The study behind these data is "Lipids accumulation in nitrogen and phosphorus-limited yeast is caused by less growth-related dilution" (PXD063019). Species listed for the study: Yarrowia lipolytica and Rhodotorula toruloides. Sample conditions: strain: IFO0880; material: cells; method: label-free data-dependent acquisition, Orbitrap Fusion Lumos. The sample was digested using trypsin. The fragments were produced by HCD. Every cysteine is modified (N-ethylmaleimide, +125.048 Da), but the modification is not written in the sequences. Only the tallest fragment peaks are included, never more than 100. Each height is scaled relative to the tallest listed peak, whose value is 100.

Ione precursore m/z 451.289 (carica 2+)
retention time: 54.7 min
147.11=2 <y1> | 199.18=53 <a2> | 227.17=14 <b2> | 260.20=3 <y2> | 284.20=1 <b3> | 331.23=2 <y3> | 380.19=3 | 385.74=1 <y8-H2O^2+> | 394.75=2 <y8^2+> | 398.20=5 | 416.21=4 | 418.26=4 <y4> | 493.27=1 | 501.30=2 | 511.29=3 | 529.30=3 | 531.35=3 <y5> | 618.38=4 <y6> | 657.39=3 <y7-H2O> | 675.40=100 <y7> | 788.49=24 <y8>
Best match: LLGSLSAIK [near certain, 99%]
Chemical formula: C41H76N10O12
Theoretical neutral mass: 900.5644 Da
Source protein: Mitochondrial import inner membrane translocase subunit (AAT19DRAFT_13248, A0A061AW40)
Taxon: Rhodotorula toruloides
Measured neutral mass: 900.563 Da
Order taken from the database: none